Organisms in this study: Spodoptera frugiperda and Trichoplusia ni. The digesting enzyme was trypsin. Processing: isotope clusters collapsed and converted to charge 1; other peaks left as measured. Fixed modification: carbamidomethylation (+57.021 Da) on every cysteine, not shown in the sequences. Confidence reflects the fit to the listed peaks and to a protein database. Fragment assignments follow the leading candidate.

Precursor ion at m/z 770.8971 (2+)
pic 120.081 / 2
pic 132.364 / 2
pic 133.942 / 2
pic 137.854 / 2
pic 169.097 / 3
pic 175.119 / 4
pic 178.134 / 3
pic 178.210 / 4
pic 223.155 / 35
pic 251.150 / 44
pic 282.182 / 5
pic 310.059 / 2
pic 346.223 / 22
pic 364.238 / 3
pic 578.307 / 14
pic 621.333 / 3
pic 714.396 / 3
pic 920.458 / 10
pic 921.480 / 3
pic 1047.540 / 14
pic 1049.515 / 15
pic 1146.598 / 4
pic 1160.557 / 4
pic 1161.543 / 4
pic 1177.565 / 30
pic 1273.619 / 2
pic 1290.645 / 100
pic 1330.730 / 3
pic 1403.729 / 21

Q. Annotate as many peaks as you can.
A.
- 175.119: y1
- 578.307: y5
- 920.458: y8
- 1049.515: y9
- 1177.565: y10
- 1290.645: y11
- 1403.729: y12
- 251.150: b2
- 364.238: b3
- 621.333: b5
- 1273.619: y11-NH3
- 346.223: b3-H2O
- 223.155: a2
- 120.081: Imm-F

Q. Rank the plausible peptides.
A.
* HLLQELNDFAGQR | almost certain

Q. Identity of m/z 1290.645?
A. m/z 1290.645 represents y11, namely the last 11 residues (LQELNDFAGQR), charge 1+.

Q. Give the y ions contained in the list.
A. y1, y5, y8, y9, y10, y11 and y12.